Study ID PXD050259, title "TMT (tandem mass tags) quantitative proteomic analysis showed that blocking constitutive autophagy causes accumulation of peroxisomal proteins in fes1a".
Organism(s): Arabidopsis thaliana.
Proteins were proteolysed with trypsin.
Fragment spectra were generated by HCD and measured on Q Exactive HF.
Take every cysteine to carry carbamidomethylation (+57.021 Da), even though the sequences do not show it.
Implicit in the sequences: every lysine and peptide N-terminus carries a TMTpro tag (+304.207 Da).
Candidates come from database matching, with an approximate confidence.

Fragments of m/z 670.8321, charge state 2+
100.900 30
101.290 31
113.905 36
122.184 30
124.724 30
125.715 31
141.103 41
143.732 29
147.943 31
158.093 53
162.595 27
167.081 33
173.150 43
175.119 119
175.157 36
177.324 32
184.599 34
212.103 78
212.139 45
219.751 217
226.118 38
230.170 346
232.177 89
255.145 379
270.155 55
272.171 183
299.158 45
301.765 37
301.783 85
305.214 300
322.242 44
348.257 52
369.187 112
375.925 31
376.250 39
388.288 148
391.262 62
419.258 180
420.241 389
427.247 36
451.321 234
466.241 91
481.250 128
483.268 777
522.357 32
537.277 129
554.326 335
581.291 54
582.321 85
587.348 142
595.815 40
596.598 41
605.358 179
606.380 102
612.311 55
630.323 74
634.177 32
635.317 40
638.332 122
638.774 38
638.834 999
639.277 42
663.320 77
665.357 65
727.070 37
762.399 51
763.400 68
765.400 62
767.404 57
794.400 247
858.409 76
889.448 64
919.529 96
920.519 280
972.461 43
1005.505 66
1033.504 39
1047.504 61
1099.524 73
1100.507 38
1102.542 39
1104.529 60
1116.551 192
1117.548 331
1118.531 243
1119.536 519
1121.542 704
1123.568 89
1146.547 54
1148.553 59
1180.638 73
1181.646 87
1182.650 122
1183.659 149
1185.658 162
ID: NYM(+15.99)EPNPR
How sure: very high
Not ruled out: none close
Modifications: oxidation on M3; Molecular formula: C51[13C]7H90N14[15N]2O18S; Monoisotopic mass: 1339.6515 Da; Error: -1.4 ppm; Backbone bonds with an ion: 6 of 7; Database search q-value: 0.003
Peak identities: {"638.834": "p-CH4SO 2+", "483.268": "y4", "255.145": "y2-NH3", "554.326": "a2", "305.214": "cleaved tag", "794.400": "b4-CH4SO", "272.171": "y2", "419.258": "b1", "175.119": "y1", "369.187": "y3-NH3", "466.241": "y4-NH3", "582.321": "b2", "858.409": "y7-CH4SO", "665.357": "b3-CH4SO", "391.262": "a1", "612.311": "y5", "158.093": "y1-NH3", "1102.542": "b7-CH4SO"}